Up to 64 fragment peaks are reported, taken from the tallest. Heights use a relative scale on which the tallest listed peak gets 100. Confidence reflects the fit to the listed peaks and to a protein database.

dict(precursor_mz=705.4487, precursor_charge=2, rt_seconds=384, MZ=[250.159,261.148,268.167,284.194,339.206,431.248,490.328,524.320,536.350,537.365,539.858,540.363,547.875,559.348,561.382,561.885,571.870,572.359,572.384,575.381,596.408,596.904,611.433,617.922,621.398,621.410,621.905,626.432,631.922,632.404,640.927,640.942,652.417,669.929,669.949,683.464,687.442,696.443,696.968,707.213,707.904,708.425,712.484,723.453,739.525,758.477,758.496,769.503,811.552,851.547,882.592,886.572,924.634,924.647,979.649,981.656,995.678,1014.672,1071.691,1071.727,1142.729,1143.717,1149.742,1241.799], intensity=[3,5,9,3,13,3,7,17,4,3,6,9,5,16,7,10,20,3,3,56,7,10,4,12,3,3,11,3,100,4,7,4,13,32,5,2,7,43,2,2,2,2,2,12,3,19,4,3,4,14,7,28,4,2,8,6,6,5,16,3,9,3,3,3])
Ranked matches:
1. APVAGKKAKKGILE	very strong, 99%
Theoretical neutral mass: 1408.8766 Da | Matched intensity: 73% | Bonds covered: 12 of 13 | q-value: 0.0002 | Precursor neutral mass: 1408.883 Da | Order not fixed by the main ion series: G11-I12
Fragment matches:
* 631.92 = b13(2+)
* 575.38 = b12(2+)
* 696.44 = precursor-18(2+)
* 669.93 = y13(2+)
* 886.57 = y8
* 571.87 = y11(2+)
* 758.48 = y7
* 524.32 = b6
* 559.35 = y5
* 1071.69 = y10
* 851.55 = b9
* 339.21 = b4
* 652.42 = b7
* 723.45 = b8
* 1142.73 = y11
* 268.17 = b3
* 979.65 = b10
* 490.33 = b10(2+)
* 687.44 = y6
* 261.15 = y2
* 1014.67 = y9
* 536.35 = y10(2+)
* 1241.80 = y12
* 621.40 = y12(2+)
* 431.25 = y4
* 250.16 = b3-18
* 1149.74 = b12

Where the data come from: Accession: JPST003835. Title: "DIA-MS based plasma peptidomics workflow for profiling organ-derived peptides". Sampled organism(s): Mus musculus. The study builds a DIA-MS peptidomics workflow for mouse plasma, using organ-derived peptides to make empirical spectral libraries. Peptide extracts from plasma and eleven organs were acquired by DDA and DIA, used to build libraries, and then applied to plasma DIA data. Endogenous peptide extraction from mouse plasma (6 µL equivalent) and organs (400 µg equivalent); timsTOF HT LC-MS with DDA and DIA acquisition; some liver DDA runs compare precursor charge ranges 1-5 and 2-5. Experimental condition: material: liver; extract: endogenous peptide extract. The peptides were not produced by a protease digestion step. Spectrometer: timsTOF HT.